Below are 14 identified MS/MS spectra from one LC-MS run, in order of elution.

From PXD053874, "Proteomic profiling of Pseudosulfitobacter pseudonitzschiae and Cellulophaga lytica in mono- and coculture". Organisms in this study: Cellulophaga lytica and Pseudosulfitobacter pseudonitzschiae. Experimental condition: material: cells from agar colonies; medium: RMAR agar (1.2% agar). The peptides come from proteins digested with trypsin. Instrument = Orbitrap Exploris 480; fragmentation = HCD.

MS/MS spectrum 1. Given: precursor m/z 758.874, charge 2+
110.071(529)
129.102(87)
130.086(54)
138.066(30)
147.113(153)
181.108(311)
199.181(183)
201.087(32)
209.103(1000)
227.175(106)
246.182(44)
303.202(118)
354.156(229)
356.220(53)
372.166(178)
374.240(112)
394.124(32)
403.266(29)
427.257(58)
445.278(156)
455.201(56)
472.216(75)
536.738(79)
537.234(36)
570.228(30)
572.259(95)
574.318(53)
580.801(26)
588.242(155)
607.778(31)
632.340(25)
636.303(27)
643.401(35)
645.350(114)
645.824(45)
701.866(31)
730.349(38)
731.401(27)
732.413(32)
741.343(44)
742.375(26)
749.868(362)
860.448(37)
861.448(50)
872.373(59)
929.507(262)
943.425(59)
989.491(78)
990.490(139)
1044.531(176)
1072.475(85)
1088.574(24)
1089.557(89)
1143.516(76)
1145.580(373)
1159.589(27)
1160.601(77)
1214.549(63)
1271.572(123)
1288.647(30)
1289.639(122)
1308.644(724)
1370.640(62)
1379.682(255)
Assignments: 110.071 imm H, 129.102 y1-H2O, 130.086 y1-NH3, 147.113 y1, 181.108 a2, 201.087 internal AE, 209.103 b2, 246.182 y2, 303.202 y3, 354.156 b3-H2O, 372.166 b3, 374.240 y4, 445.278 y5, 455.201 b4-H2O, 472.216 b9^2, 536.738 b10^2, 570.228 b5-H2O, 572.259 b11^2, 574.318 y6, 588.242 b5, 607.778 b12^2, 645.350 y7, 645.824 y13-H2O^2, 742.375 y8-NH3, 749.868 parent-H2O^2, 929.507 y10, 943.425 b9, 1044.531 y11, 1072.475 b10, 1143.516 b11, 1145.580 y12, 1214.549 b12, 1271.572 b13, 1308.644 y13, 1370.640 b14, 1379.682 y14
Call: HAYTDGLNAEAAGVK, 99%
Theoretical neutral mass: 1515.7318 Da
Source protein: Dihydrolipoyl dehydrogenase (Celly_3023, F0RCV8)
Neutral mass: 1515.733 Da
Probably co-isolated: LIEAVEEVNDKQK, 2+, precursor 757.91. Ions: 227.175 b2, 356.220 b3, 403.266 y3, 427.257 b4, 632.340 y5, 731.401 y6, 860.448 y7, 989.491 y8, 1159.589 y10, 1288.647 y11

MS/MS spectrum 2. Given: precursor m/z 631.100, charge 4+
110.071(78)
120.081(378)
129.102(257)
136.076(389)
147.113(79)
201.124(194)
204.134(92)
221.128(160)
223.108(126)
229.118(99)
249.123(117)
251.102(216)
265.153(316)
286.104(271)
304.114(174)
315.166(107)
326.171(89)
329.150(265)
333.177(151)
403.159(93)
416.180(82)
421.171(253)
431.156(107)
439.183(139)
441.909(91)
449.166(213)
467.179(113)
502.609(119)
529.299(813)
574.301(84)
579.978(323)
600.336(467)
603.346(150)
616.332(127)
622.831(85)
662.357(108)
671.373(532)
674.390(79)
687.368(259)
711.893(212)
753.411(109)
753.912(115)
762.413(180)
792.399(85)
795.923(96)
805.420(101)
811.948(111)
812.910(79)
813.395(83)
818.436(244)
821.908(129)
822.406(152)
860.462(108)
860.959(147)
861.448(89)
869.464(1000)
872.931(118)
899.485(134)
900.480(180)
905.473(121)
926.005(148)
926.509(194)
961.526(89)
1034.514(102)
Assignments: 110.071 imm H, 129.102 y1-H2O, 136.076 imm Y, 147.113 y1, 201.124 internal VT, 204.134 y2, 229.118 internal DI, 265.153 y5^2, 315.166 y3-H2O, 326.171 internal PVE, 333.177 y3, 441.909 b12^3, 529.299 y5, 579.978 b16^3, 600.336 y6, 662.357 b12^2, 671.373 y7, 711.893 b13^2, 753.411 b14-H2O^2, 753.912 b14-H2O^2 isotope, 762.413 b14^2, 811.948 b15^2, 860.462 b16-H2O^2, 860.959 b16-H2O^2 isotope, 869.464 b16^2, 899.485 y9, 926.005 b17^2, 926.509 b17^2 isotope, 961.526 b18^2
Call: KPLVIGDKGYHDVTVDIAAPVEGK, 90%
Theoretical neutral mass: 2520.3588 Da
Source protein: Polysulphide reductase NrfD (Celly_1858, F0RCI4)
Neutral mass: 2520.371 Da

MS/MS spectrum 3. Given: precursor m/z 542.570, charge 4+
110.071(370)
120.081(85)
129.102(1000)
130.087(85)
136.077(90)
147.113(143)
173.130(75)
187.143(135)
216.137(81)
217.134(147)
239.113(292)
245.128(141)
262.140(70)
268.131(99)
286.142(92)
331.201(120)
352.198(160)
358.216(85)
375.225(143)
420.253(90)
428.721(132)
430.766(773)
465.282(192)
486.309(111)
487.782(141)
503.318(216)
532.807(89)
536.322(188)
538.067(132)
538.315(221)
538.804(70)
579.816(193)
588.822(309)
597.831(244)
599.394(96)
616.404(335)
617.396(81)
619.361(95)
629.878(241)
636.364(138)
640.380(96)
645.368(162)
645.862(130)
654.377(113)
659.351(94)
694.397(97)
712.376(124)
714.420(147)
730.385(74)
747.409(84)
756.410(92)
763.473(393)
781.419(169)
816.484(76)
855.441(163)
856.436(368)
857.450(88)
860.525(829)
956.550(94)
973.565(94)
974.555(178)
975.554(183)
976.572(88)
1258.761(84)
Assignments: 110.071 imm H, 120.081 imm F, 129.102 y1-H2O, 130.087 y1-NH3, 147.113 y1, 216.137 internal SK, 217.134 internal PF-CO, 239.113 b2, 245.128 internal PF, 262.140 y2, 268.131 internal PST-H2O, 286.142 internal PST, 352.198 b3, 358.216 internal LPF, 375.225 y3, 420.253 y11^3, 430.766 y7^2, 465.282 b4, 486.309 internal PFIK, 503.318 y4, 536.322 b5, 538.067 parent-H2O^4, 538.315 parent-NH3^4, 588.822 b12-H2O^2, 597.831 b12^2, 599.394 internal PFIKL, 616.404 y5, 619.361 b6-H2O, 629.878 y11^2, 645.368 b13-H2O^2, 645.862 b13-NH3^2, 654.377 b13^2, 694.397 b7, 714.420 internal PFIKLD, 763.473 y6, 781.419 b8, 816.484 y15^2, 860.525 y7, 956.550 y18-NH3^2, 1258.761 y11
Call: HTIIATGSKPSTLPFIKLDK, 99%
Theoretical neutral mass: 2166.2412 Da
Source protein: Dihydrolipoyl dehydrogenase (Celly_3023, F0RCV8)
Neutral mass: 2166.251 Da

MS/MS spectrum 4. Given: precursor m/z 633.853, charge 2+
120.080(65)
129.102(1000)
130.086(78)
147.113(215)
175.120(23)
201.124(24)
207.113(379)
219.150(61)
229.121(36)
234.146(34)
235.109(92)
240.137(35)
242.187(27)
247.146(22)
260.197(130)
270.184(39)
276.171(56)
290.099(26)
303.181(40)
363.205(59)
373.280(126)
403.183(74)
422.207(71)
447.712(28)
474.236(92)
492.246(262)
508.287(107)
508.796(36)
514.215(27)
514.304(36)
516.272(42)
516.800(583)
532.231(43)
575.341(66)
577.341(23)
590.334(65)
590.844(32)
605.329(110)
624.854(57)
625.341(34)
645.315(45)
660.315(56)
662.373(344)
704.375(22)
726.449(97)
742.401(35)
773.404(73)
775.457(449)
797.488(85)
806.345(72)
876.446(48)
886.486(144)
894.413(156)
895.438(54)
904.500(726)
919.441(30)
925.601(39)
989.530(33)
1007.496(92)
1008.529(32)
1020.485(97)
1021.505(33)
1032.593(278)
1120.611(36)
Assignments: 120.080 imm F, 129.102 y1-H2O, 130.086 y1-NH3, 147.113 y1, 201.124 internal IS, 207.113 a2, 235.109 b2, 242.187 y2-H2O, 260.197 y2, 276.171 internal FK, 290.099 internal SSD, 363.205 b3, 373.280 y3, 403.183 internal ISSD, 447.712 b8^2, 474.236 b4-H2O, 492.246 b4, 508.287 y9-NH3^2, 516.800 y9^2, 575.341 y5, 590.334 y10^2, 605.329 b5, 625.341 parent-NH3^2, 662.373 y6, 775.457 y7, 886.486 y8-H2O, 894.413 b8, 904.500 y8, 1007.496 b9, 1032.593 y9
Call: SFKEISSDILK, 99%
Theoretical neutral mass: 1265.6867 Da
Source protein: L-threonylcarbamoyladenylate synthase (Celly_0083, F0RFV8)
Neutral mass: 1265.691 Da

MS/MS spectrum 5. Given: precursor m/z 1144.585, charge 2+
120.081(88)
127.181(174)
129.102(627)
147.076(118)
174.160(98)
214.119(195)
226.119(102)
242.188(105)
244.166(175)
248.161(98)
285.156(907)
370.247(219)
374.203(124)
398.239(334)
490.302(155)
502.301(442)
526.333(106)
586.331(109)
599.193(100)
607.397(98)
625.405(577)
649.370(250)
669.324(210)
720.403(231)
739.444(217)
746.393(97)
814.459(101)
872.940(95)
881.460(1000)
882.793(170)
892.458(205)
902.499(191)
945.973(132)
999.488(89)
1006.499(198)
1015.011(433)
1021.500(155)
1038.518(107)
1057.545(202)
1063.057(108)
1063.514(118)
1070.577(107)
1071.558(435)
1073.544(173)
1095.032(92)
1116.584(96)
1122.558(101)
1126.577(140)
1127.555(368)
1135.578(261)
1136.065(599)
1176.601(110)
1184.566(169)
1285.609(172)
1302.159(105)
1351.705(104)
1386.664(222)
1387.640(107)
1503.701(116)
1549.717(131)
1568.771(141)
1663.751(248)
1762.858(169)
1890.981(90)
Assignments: 120.081 imm F, 147.076 y1, 214.119 b2, 242.188 internal LK, 285.156 b3, 370.247 a4, 374.203 y3, 398.239 b4, 502.301 y4, 526.333 b5, 607.397 b6-H2O, 625.405 b6, 649.370 y5, 720.403 y6, 739.444 b7, 892.458 y8, 902.499 b8, 945.973 y16^2, 1006.499 b18-NH3^2, 1015.011 b18^2, 1021.500 y9, 1071.558 b19^2, 1095.032 y19^2, 1135.578 parent-H2O^2, 1136.065 parent-NH3^2, 1184.566 y10, 1285.609 y11, 1386.664 y12, 1549.717 y13, 1568.771 b14, 1663.751 y14, 1762.858 y15
Call: VNALKVNYTTYEGDAFKNLQ, 99%
Theoretical neutral mass: 2287.1485 Da
Source protein: Biopolymer transport protein ExbD/TolR (Celly_1829, F0RC18)
Neutral mass: 2287.155 Da

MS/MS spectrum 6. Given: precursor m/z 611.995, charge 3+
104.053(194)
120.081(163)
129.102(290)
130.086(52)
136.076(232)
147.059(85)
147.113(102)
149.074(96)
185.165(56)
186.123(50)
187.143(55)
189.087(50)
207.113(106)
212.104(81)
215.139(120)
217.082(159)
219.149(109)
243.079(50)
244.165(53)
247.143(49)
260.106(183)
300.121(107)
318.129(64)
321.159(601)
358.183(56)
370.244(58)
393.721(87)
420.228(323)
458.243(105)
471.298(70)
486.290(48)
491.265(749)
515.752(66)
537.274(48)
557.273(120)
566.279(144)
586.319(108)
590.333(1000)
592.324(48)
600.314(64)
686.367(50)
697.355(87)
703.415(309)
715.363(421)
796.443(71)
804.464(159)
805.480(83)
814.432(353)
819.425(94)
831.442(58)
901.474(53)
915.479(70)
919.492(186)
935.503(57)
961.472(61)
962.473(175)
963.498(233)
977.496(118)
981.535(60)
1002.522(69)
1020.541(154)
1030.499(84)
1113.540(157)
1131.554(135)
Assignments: 120.081 b3-H2O^2, 129.102 y1-H2O, 130.086 y1-NH3, 147.113 y1, 186.123 internal GK, 187.143 internal LT-CO, 189.087 internal TD-CO, 215.139 internal LT, 217.082 internal TD, 300.121 internal TDT-H2O, 318.129 internal TDT, 321.159 y2, 358.183 b7^2, 370.244 b4, 420.228 y3, 458.243 b9^2, 471.298 b5, 491.265 y4, 515.752 b10^2, 557.273 b11-H2O^2, 566.279 b11^2, 586.319 b6, 590.333 y5, 697.355 b7-H2O, 703.415 y6, 715.363 b7, 804.464 y7, 814.432 b8, 901.474 y8-H2O, 915.479 b9, 919.492 y8, 1002.522 y9-H2O, 1020.541 y9, 1030.499 b10, 1113.540 b11-H2O, 1131.554 b11
Call: AGKLTDEVTDTLVAVC[+71.0371]K, 90%
Source protein: ATP synthase subunit alpha (atpA, F0RHV5)
Neutral mass: 1832.963 Da

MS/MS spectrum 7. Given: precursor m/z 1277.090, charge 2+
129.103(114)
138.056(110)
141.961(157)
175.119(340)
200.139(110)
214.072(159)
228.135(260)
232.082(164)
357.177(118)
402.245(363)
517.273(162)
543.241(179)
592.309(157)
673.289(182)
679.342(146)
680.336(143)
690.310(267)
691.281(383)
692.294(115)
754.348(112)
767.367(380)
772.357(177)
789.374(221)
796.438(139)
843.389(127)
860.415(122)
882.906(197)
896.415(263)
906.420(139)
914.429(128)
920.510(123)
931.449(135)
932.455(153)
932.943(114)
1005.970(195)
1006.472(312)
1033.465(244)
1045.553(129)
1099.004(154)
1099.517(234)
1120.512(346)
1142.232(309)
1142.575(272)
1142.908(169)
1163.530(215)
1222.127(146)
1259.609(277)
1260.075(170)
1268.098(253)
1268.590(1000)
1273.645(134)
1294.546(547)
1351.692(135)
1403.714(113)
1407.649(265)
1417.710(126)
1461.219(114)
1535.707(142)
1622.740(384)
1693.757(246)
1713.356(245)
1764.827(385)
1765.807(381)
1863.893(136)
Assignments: 175.119 y1, 200.139 a2, 228.135 b2, 357.177 b3, 402.245 y3, 517.273 y4, 543.241 b5, 673.289 b6-NH3, 680.336 y5, 690.310 b6, 767.367 y6, 772.357 b7-NH3, 789.374 b7, 843.389 b8-NH3, 860.415 b8, 882.906 y15^2, 896.415 y7, 914.429 b9-NH3, 931.449 b9, 932.455 b9 isotope, 1005.970 y17^2, 1006.472 y17^2 isotope, 1033.465 y8, 1099.004 y19^2, 1120.512 y9, 1163.530 y20^2, 1259.609 b12, 1268.098 parent-H2O^2, 1268.590 parent-NH3^2, 1294.546 y10, 1407.649 y11, 1535.707 y12, 1622.740 y13, 1693.757 y14, 1764.827 y15, 1863.893 y16
Call: NLEGEFVAASQIC[+71.0371]SHESYDQVR, 90%
Source protein: Rieske (2Fe-2S) iron-sulfur domain protein (Celly_0393, F0RIA2)
Neutral mass: 2552.165 Da

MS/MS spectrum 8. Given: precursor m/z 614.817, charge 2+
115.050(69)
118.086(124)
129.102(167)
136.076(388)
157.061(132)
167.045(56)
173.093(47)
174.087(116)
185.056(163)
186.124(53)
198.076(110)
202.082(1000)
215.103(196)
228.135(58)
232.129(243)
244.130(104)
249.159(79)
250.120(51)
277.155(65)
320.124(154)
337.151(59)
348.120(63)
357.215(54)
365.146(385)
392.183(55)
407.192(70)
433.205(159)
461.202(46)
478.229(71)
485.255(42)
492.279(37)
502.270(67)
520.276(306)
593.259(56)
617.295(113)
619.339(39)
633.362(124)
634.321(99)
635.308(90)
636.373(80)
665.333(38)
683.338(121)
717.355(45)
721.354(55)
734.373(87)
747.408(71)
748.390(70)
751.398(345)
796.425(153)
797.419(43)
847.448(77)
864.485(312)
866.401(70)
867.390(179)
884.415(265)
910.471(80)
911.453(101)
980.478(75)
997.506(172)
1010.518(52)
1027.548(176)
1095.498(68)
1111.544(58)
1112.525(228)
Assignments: 118.086 y1, 136.076 imm Y, 174.087 a2, 185.056 b2-NH3, 202.082 b2, 215.103 y2-NH3, 228.135 internal LN, 232.129 y2, 244.130 internal DK, 249.159 internal YL-CO, 277.155 internal YL, 337.151 a3, 348.120 b3-NH3, 357.215 internal LDK, 365.146 b3, 392.183 internal YLD, 407.192 internal DKY, 461.202 b4-NH3, 478.229 b4, 520.276 internal YLDK, 593.259 b5, 619.339 y5-NH3, 636.373 y5, 721.354 b6, 734.373 y6-NH3, 751.398 y6, 864.485 y7, 866.401 b7-H2O, 867.390 b7-NH3, 884.415 b7, 980.478 b8-NH3, 997.506 b8, 1010.518 y8-NH3, 1027.548 y8, 1111.544 b9
Call: SNYLDKYLNV, 99%
Theoretical neutral mass: 1227.6136 Da
Source protein: CBS domain containing protein (Celly_1942, F0RD63)
Neutral mass: 1227.619 Da

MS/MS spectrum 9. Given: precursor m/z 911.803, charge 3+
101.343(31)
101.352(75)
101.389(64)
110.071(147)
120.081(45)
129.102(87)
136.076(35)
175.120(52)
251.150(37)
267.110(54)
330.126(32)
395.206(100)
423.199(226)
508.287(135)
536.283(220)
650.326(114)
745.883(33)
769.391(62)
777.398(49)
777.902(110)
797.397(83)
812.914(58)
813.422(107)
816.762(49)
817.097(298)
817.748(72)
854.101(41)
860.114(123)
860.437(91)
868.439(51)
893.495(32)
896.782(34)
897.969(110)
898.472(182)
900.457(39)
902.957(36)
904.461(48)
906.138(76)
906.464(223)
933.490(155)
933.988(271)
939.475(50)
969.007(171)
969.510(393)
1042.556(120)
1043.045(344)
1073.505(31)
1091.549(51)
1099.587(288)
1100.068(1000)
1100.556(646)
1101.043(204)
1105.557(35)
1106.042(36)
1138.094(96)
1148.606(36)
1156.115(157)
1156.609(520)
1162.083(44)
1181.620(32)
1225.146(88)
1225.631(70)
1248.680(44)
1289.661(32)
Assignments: 110.071 imm H, 120.081 imm F, 129.102 a2, 136.076 imm Y, 175.120 y1, 395.206 a4, 423.199 b4, 508.287 a5, 536.283 b5, 650.326 b6, 777.398 y13^2, 797.397 b7, 812.914 y14^2, 813.422 y14^2 isotope, 816.762 y22^3, 868.439 b8, 897.969 y16^2, 898.472 y16^2 isotope, 906.138 parent-NH3^3, 933.490 y17^2, 933.988 y17^2 isotope, 939.475 b9, 969.007 y18^2, 969.510 y18^2 isotope, 1042.556 y19^2, 1073.505 y9, 1091.549 b11-H2O, 1156.115 y21^2
Call: GVEHLNFAAGLAPNLRGPYSTMYVR, 90%
Theoretical neutral mass: 2732.3857 Da
Source protein: methylmalonyl-CoA mutase (Celly_0246, F0RH43)
Neutral mass: 2732.387 Da

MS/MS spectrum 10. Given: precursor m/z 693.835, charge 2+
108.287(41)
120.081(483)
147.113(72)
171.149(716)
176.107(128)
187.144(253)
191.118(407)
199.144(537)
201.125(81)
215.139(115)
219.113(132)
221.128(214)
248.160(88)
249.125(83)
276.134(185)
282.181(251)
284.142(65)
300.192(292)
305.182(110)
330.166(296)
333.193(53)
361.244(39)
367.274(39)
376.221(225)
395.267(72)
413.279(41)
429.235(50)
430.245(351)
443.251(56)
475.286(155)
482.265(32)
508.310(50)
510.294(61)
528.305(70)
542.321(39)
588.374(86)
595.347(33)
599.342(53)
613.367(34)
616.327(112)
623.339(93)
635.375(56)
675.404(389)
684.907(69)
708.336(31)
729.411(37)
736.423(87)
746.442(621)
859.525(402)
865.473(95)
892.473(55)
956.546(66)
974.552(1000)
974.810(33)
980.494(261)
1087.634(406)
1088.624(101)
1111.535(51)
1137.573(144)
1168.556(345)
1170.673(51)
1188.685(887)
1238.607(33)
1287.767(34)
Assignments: 120.081 imm F, 147.113 y1, 191.118 a2, 219.113 b2, 248.160 y2, 276.134 b3, 361.244 y3, 508.310 y4, 623.339 y5, 736.423 y6, 865.473 y7, 980.494 y8, 1111.535 y9, 1168.556 y10
Call: AFGMDEIDFLTK, 99%
Theoretical neutral mass: 1385.6537 Da
Source protein: Hydrolase of the alpha/beta superfamily protein (Celly_1054, F0RES8)
Neutral mass: 1385.655 Da
Probably co-isolated: VVTLDLASLVAGTK, 2+, precursor 693.92. Ions: 199.144 b2, 300.192 b3, 305.182 y3, 376.221 y4, 413.279 b4, 475.286 y5, 528.305 b5, 588.374 y6, 675.404 y7, 746.442 y8, 859.525 y9, 974.552 y10, 1087.634 y11, 1188.685 y12

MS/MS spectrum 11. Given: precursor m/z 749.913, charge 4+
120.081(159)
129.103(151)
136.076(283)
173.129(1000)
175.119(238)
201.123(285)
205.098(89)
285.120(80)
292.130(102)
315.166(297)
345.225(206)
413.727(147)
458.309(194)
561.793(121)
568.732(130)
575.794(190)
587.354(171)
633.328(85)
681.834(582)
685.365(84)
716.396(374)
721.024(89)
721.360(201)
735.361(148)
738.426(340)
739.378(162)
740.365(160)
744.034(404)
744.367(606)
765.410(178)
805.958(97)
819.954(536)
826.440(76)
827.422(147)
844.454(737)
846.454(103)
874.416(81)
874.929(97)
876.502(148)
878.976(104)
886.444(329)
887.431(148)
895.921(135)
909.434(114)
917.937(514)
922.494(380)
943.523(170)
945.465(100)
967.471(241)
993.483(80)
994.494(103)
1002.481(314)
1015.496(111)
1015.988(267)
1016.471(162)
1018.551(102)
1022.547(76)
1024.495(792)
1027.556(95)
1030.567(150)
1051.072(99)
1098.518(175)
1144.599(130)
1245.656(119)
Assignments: 120.081 imm F, 136.076 imm Y, 175.119 y1, 315.166 internal SVQ, 345.225 y3, 413.727 y7-H2O^2, 458.309 y4, 587.354 y5, 716.396 y6, 721.360 b6, 738.426 b13^2, 819.954 b14^2, 826.440 y7-H2O, 827.422 y7-NH3, 844.454 y7, 846.454 y15^2, 876.502 b15^2, 943.523 y8, 1018.551 b18-H2O^2, 1027.556 b18^2, 1030.567 y9, 1144.599 y10, 1245.656 y11
Call: LLHENNVKLPFGLYITNSVQEEIGLR, 99%
Theoretical neutral mass: 2995.6131 Da
Source protein: Cellulase (Celly_0304, F0RHN0)
Neutral mass: 2995.623 Da

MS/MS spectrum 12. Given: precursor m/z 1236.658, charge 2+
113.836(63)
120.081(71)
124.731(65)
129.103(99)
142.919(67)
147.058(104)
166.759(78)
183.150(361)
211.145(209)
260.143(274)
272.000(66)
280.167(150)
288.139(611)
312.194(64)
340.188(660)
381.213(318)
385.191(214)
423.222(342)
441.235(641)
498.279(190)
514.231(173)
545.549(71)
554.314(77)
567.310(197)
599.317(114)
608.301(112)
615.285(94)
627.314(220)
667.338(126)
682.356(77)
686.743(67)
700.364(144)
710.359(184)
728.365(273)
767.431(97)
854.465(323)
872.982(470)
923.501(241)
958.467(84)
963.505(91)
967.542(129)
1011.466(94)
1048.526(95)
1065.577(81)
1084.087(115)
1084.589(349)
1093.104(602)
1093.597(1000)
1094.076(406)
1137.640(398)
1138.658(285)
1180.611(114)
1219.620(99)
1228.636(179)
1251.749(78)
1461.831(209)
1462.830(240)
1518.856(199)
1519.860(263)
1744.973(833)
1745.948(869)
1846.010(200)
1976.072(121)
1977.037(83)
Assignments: 129.103 y1-H2O, 183.150 internal PI-CO, 211.145 internal PI, 260.143 a2, 288.139 b2, 340.188 internal PIE, 381.213 y3, 385.191 b3, 441.235 internal PIET, 498.279 b4, 514.231 internal C[+71.0371]PIE, 567.310 y5, 608.301 internal PEGPNI, 627.314 b5, 710.359 b6-H2O, 728.365 b6, 767.431 y7, 854.465 y8, 872.982 y17^2, 923.501 y18^2, 967.542 y9, 1011.466 b9, 1084.087 y21-H2O^2, 1084.589 y21-NH3^2, 1093.104 y21^2, 1093.597 y21^2 isotope, 1137.640 y11, 1461.831 y14, 1462.830 y14 isotope, 1518.856 y15, 1519.860 y15 isotope, 1744.973 y17, 1846.010 y18
Call: LC[+71.0371]PIETPEGPNIGLISSLSVYAK, 90%
Source protein: DNA-directed RNA polymerase subunit beta (rpoB, F0RA30)
Neutral mass: 2471.301 Da

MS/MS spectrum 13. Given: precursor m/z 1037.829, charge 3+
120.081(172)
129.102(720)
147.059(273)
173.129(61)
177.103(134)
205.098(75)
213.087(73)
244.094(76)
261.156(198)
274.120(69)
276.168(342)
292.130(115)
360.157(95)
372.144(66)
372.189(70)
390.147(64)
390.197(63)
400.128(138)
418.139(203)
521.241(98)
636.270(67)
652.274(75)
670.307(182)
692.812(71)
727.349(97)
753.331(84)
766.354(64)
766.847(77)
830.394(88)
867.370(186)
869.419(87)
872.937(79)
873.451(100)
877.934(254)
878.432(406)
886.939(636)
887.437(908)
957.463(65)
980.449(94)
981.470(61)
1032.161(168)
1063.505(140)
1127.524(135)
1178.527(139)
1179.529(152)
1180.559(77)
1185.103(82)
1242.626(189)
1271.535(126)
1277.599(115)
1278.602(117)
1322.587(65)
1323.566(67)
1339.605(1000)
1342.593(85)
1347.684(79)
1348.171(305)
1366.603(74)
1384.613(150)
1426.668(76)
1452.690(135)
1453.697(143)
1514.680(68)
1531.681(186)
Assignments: 120.081 imm F, 129.102 y1-H2O, 213.087 internal PD, 244.094 b2, 261.156 y2, 276.168 internal FK, 360.157 internal PDF, 372.189 y3-H2O, 390.147 a3, 390.197 y3, 400.128 b3-H2O, 418.139 b3, 521.241 y4, 636.270 b10^2, 652.274 y5, 670.307 y11^2, 692.812 b11^2, 753.331 y6, 766.354 b12^2, 830.394 b13^2, 867.370 y7, 877.934 b14-H2O^2, 878.432 b14-NH3^2, 886.939 b14^2, 887.437 b14^2 isotope, 980.449 y8, 1032.161 parent-NH3^3, 1127.524 y9, 1271.535 b10, 1322.587 y11-NH3, 1339.605 y11, 1347.684 y22^2, 1366.603 b11-H2O, 1384.613 b11, 1452.690 y12, 1453.697 y12 isotope, 1531.681 b12
Call: ENC[+71.0371]PNDERLELFKLPDFINTMMENK, 90%
Source protein: 3-hydroxyacyl-CoA dehydrogenase NAD-binding protein (Celly_2545, F0RIL8)
Neutral mass: 3110.465 Da

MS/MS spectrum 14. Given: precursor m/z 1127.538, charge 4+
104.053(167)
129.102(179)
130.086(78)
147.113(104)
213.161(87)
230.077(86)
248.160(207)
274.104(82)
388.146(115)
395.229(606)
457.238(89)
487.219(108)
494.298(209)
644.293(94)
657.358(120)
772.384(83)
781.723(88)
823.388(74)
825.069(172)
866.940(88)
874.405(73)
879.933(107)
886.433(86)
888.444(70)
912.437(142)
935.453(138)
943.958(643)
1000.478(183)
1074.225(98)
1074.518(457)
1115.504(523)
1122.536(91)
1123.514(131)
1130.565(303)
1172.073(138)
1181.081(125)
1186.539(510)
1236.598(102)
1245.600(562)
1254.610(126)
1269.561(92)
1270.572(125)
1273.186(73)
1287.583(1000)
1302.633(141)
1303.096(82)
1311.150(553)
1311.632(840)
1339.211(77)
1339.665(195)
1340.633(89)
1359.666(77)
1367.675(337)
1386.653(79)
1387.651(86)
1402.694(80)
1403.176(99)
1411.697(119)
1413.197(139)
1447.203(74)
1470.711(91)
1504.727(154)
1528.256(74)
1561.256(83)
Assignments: 104.053 imm M, 129.102 y1-H2O, 130.086 y1-NH3, 147.113 y1, 230.077 internal DN, 248.160 y2, 274.104 internal EGS, 388.146 internal SADN, 395.229 y3, 494.298 y4, 644.293 y11^2, 657.358 y5, 772.384 y6, 823.388 b14^2, 874.405 b22^3, 879.933 b15^2, 886.433 y7, 912.437 b8, 935.453 b16-NH3^2, 943.958 b16^2, 1000.478 y8, 1115.504 y9, 1130.565 b19^2, 1172.073 b20-H2O^2, 1181.081 b20^2, 1186.539 y10, 1236.598 b21-H2O^2, 1245.600 b21^2, 1269.561 y11-H2O, 1270.572 y11-NH3, 1287.583 y11, 1367.675 b23^2, 1386.653 y12, 1387.651 y12 isotope, 1561.256 b27^2
Call: YKEGSYALSFFNTHLQPYLTEMISADNVTADNNDYVFTK, 99%
Theoretical neutral mass: 4506.1002 Da
Source protein: Carbohydrate binding family 6 (Celly_3114, F0RDX6)
Neutral mass: 4506.123 Da